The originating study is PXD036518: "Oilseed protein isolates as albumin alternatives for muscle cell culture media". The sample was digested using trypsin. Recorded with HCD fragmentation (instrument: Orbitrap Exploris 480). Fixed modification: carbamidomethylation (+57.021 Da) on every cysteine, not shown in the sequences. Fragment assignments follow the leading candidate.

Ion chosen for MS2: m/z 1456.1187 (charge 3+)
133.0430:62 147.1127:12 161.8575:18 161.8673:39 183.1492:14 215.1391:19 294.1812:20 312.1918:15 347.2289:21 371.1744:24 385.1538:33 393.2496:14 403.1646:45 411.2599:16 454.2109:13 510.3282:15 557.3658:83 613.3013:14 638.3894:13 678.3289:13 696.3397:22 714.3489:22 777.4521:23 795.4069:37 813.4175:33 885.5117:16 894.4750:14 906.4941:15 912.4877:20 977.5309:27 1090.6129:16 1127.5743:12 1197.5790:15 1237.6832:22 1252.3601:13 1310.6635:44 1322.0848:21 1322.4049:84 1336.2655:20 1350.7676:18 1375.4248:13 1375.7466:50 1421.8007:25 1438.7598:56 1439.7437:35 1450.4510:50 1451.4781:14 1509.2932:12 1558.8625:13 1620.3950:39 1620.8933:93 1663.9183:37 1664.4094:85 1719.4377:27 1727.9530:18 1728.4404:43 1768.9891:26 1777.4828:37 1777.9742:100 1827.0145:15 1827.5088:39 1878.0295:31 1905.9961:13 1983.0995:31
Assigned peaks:
- 1777.9742: y(33)^2 iso1
- 1620.8933: y(30)^2 iso1
- 1664.4094: y(31)^2 iso1
- 557.3658: y(5)
- 133.0430: C(cam) immonium
- 1450.4510: prec-NH3^3
- 403.1646: b(3)
- 1620.3950: y(30)^2
- 1827.5088: y(34)^2 iso1
- 1663.9183: y(31)^2
- 1777.4828: y(33)^2
- 795.4069: b(7)-H2O
- 385.1538: b(3)-H2O
- 813.4175: b(7)
- 977.5309: y(9)
- 1768.9891: y(16)
- 1421.8007: y(13)
- 371.1744: internal-ICP
- 777.4521: y(7)
- 1237.6832: y(11)
- 696.3397: b(6)-H2O
- 714.3489: b(6)
- 347.2289: y(3)
- 912.4877: b(8)
- 294.1812: internal-PLT-H2O
- 1336.2655: y(25)^2
- 215.1391: a(2)
- 1350.7676: y(12)
- 411.2599: internal-PLTV
- 1090.6129: y(10)
- 312.1918: internal-PLT
- 510.3282: internal-PLTVV
- 1827.0145: y(34)^2
- 906.4941: y(8)
- 894.4750: b(8)-H2O
- 613.3013: b(5)
- 638.3894: internal-PLTVVQ
- 1558.8625: y(14)
- 147.1127: y(1)
- 1127.5743: b(10)
Interpretation: EICPLTVVQSPNELDKGIGLVFTSPLHALFIAEGYPLSIK (99%)
Monoisotopic mass: 4365.3334 Da | Intensity explained: 66% | Cleavages seen: 20 of 39 | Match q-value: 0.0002 | Taxon: Glycine max | Precursor neutral mass: 4365.334 Da | Residues the ladder does not order: E1-C3, P4-L5, P11-D15, K16-S24, P25-L26, G34-Y35, P36-L37, S38-I39